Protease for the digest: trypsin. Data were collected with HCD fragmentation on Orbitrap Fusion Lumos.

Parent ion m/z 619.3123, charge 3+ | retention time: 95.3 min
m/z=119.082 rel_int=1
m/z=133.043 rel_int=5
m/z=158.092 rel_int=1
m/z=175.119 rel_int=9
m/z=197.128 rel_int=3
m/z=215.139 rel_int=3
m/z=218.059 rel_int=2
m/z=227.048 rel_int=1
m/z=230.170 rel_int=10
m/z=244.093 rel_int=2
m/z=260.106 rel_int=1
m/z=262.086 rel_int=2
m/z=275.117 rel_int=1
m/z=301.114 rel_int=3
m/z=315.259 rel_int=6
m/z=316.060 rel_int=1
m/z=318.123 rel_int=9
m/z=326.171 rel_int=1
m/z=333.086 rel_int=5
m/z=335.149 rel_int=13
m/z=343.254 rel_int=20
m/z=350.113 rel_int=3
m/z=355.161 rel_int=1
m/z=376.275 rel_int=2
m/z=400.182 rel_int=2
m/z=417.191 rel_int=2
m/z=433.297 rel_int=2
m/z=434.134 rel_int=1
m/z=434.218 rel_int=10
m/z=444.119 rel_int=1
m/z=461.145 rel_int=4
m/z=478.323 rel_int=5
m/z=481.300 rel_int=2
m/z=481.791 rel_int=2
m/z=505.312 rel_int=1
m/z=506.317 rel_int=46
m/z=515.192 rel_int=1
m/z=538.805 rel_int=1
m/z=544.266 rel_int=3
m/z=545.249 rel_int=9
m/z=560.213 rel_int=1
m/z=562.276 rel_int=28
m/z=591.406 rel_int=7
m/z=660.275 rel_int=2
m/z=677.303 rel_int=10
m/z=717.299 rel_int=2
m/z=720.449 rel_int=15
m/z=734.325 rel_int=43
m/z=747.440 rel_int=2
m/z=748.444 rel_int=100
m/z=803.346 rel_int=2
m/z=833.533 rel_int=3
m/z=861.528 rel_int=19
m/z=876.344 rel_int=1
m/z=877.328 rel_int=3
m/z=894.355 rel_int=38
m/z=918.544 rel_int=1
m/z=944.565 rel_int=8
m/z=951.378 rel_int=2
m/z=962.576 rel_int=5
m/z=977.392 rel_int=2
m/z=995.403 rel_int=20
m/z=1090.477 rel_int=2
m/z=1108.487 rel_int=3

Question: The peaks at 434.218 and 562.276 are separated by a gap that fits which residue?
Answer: The distance between the peaks is 128.058, which fits the residue mass of glutamine (Q), 128.059.

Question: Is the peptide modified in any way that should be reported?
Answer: Yes, modified as follows: a TMT 6/10/11-plex tag on the N-terminus, carbamidomethylation on C7 and carbamidomethylation on C12.

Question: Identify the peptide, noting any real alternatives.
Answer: (tmt)-LYLELTC(cam)GDQVC(cam)R (prob. 99%)

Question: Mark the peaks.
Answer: y1 +R 175.12 | y2 +C(cam) 335.15 | y3 +V 434.22 | y4 +Q 562.28 | y5 +D 677.30 | y6 +G 734.33 | y7 +C(cam) 894.36 | y8 +T 995.40 | y9 +L 1108.49 | b1 +(tmt)-L 343.25 | b2 +Y 506.32 | b4 +LE 748.44 | b5 +L 861.53 | b6 +T 962.58 | y1-NH3 158.09 | y2-NH3 318.12 | y3-NH3 417.19 | y4-H2O 544.27 | y4-NH3 545.25 | y5-NH3 660.28 | y6-NH3 717.30 | y7-H2O 876.34 | y7-NH3 877.33 | y8-H2O 977.39 | y9-H2O 1090.48 | b6-H2O 944.57 | a1 315.26 | a2 478.32 | a3 591.41 | a4 720.45 | a5 833.53 | internal-LT-H2O 197.13 | internal-LT 215.14 | internal-C(cam)G 218.06 | internal-DQ 244.09 | internal-VC(cam) 260.11 | internal-TC(cam) 262.09 | internal-GDQ 301.11 | internal-C(cam)GD 333.09 | internal-GDQV 400.18 | internal-TC(cam)GD 434.13 | internal-C(cam)GDQ 461.15 | imm. C(cam) 133.04 | intact tag 230.17

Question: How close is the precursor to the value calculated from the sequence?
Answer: The theoretical value, m/z 619.3130, yields a relative error of -1.1 ppm.